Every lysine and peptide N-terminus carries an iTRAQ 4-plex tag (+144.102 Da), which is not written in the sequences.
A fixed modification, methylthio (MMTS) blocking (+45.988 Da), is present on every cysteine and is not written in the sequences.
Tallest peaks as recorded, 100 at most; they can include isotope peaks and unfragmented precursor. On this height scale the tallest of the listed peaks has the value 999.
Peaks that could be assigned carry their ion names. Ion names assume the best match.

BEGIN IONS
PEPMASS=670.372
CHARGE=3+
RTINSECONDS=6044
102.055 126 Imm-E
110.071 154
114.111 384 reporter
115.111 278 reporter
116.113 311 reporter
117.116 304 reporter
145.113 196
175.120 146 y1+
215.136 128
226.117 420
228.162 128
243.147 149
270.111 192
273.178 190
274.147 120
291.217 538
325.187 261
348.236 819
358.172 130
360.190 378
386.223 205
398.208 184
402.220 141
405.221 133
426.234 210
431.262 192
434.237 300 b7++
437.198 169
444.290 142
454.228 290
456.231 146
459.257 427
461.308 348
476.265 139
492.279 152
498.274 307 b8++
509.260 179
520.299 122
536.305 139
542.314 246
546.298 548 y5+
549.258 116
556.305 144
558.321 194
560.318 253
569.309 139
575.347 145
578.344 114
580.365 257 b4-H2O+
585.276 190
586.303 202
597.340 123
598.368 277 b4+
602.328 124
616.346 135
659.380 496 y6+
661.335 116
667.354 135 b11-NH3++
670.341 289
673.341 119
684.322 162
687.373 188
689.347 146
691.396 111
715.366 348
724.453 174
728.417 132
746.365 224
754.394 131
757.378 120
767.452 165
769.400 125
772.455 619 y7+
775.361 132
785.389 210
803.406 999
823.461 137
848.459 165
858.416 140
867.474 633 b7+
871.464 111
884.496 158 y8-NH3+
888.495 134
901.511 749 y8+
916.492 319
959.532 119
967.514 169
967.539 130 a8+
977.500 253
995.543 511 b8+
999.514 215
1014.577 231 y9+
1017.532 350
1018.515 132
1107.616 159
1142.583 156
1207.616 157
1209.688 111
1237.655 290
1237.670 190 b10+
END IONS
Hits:
1) RPVTPGDQLELIANVSR: secure
Elemental formula: C84[13C]3H149N26[15N]O27; Intensity explained: 30%; Bond coverage: 8 of 16; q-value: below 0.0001; Protein: 3-hydroxyacyl-[acyl-carrier-protein] dehydratase FabZ (fabZ, A0A2W1KIX4); Taxon: Acidithiobacillus ferrooxidans; Order taken from the database: R1-T4, P5-D7, A13-S16
Further peaks fit a co-eluting peptide: QSVTEGGITPQVEMVESGENIGK (4+), giving y2+ = 348.236; b4+ = 560.318; y7+ = 848.459; y8+ = 977.500; b9+ = 1017.532

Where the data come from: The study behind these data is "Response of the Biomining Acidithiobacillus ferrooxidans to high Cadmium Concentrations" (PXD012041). The sample is from Acidithiobacillus ferrooxidans ATCC 53993. Experimental condition: strain: ATCC 53993; material: cells; itraq mix: control (114), adapted to 100 mM CdSO4 (115), 60 min shock in 75 mM CdSO4 (116). The protease used was trypsin. Instrument = TripleTOF 5600.